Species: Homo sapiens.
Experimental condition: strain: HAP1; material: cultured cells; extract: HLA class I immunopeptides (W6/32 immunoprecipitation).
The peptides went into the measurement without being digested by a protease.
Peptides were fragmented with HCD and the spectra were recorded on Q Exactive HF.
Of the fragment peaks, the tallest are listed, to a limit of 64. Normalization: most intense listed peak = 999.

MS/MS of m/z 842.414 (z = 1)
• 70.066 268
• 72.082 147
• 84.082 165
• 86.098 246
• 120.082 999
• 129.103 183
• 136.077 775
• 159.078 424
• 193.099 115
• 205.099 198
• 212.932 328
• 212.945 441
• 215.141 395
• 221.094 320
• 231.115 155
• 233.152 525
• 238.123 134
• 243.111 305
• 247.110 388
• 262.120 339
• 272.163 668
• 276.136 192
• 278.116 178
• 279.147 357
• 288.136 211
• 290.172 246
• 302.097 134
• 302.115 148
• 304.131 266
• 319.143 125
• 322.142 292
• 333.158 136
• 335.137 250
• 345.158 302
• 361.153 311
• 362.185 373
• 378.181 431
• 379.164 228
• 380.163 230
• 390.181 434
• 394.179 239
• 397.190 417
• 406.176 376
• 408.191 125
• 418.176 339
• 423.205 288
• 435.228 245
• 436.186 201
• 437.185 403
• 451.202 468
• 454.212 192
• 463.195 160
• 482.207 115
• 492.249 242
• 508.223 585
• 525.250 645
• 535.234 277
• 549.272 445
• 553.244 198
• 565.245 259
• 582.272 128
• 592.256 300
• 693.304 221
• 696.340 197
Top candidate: GAFGGYGTL (0.99)
Mods: none
Elemental formula: C39H55N9O12
Calculated mass: 841.3970 Da
Explained intensity: 48%
Bonds covered: 5 of 8
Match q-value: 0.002
Taxon: Homo sapiens
Observed mass: 841.407 Da
Stretches of unproven order: G1-F3, T8-L9
Ions assigned:
y2 233.152
y3 290.172
b3 276.136
b4 333.158
b5 390.181
b6 553.244
y2-18 215.141
y3-18 272.163
y4-18 435.228
y5-18 492.249
y6-18 549.272
y7-18 696.340
b6-18 535.234
b7-18 592.256
b8-18 693.304
a5 362.185
a6 525.250
FGG internal 262.120
GGY internal 278.116
YGT-18 internal 304.131
YGT internal 322.142
GGYG internal 335.137
GYGT internal 379.164
imm L/I 86.098
imm F 120.082
imm Y 136.077